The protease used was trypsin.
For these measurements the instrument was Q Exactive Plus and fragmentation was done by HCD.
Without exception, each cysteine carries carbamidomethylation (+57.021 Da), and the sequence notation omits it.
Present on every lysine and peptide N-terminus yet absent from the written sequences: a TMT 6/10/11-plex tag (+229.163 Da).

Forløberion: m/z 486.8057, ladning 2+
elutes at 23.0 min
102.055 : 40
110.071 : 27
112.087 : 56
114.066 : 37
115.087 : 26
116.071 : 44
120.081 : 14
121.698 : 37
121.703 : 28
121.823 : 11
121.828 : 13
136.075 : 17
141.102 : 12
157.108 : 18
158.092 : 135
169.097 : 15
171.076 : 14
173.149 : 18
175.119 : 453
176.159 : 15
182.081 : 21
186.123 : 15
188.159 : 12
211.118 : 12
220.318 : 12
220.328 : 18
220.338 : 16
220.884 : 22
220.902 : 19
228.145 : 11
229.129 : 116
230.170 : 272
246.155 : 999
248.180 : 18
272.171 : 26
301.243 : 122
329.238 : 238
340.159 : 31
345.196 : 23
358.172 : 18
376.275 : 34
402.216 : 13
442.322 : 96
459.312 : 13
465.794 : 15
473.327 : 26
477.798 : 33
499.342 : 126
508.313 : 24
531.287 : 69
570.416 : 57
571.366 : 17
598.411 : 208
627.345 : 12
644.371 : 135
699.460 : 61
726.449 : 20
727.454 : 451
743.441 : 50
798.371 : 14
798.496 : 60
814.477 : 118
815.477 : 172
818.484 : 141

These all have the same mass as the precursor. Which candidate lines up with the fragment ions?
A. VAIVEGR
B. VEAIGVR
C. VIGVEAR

(C)
For the b and y ions, the match counts are 4 for A, 4 for B and 10 for C.

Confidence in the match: firm
Matched peaks:
ion	m/z
immonium E	102.055
immonium R-NH3	112.087
y1-H2O	157.108
y1-NH3	158.092
y1	175.119
y2-H2O	228.145
y2-NH3	229.129
tag ion	230.170
y2	246.155
a1	301.243
b1	329.238
y3-NH3	358.172
b2	442.322
parent-H2O 2+	477.798
b3	499.342
y5	531.287
a4	570.416
b4	598.411
y6-NH3	627.345
y6	644.371
a5	699.460
b5	727.454
b6	798.496